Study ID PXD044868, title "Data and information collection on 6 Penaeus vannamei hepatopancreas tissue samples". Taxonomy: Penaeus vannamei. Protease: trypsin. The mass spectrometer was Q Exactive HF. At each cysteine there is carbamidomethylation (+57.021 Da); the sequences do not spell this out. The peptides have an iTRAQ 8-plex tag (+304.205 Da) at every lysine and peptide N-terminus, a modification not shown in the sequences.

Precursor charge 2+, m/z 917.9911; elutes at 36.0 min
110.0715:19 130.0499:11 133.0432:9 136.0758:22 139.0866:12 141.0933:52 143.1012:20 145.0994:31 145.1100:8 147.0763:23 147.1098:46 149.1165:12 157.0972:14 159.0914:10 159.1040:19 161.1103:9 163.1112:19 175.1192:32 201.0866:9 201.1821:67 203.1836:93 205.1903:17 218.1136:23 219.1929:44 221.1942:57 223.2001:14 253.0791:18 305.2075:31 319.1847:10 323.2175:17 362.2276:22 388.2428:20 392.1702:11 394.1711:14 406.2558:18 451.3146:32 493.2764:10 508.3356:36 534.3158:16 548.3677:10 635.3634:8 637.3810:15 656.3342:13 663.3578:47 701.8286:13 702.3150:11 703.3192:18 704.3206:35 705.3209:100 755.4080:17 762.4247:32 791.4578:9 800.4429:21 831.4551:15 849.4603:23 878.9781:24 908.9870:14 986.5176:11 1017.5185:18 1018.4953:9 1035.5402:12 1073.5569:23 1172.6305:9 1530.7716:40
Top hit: TQEVSWYEGK (0.99)
Mods: only the fixed ones
Calculated mass: 1833.9722 Da
Backbone bonds with an ion: 9 of 9
Stretches of unproven order: none
Ion assignments: {"imm. Y": 136.08, "imm. W": 159.09, "b1": 406.26, "y1": 451.31, "y2": 508.34, "b2": 534.32, "a3": 635.36, "y3": 637.38, "b3": 663.36, "b4": 762.42, "y4": 800.44, "b5-H2O": 831.46, "b5": 849.46, "p-H2O²⁺": 908.99, "y5": 986.52, "b6-H2O": 1017.52, "b6-NH3": 1018.50, "b6": 1035.54, "y6": 1073.56, "y7": 1172.63}